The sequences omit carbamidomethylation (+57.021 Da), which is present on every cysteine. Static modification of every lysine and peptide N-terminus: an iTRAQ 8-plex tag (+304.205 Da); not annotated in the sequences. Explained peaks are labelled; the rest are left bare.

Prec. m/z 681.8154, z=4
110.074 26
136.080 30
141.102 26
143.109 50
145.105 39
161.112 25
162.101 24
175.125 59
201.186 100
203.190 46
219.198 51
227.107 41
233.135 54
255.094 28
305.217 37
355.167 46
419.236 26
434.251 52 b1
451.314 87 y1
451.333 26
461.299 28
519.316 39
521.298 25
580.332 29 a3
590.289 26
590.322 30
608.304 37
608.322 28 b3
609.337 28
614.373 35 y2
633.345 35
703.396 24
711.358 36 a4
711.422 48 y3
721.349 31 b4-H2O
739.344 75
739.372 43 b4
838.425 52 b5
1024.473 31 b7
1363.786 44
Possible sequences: {"ESSMVADSSNPEQMSEPYK": 0.90}
Mods: only the fixed ones
Molecular formula: C100[13C]14H182N28[15N]2O42S2
Bonds covered: 8 of 18
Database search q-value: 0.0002
Neutral mass: 2723.232 Da
Stretches of unproven order: A6-D7, S8-E16

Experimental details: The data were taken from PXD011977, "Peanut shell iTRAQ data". Species of origin: Arachis hypogaea. Sample details: run type: fraction series; material: shell; extract: high-pH reversed-phase peptide fraction; itraq channels: mixed treatment conditions. The peptides come from proteins digested with trypsin. Which instrument? TripleTOF 5600.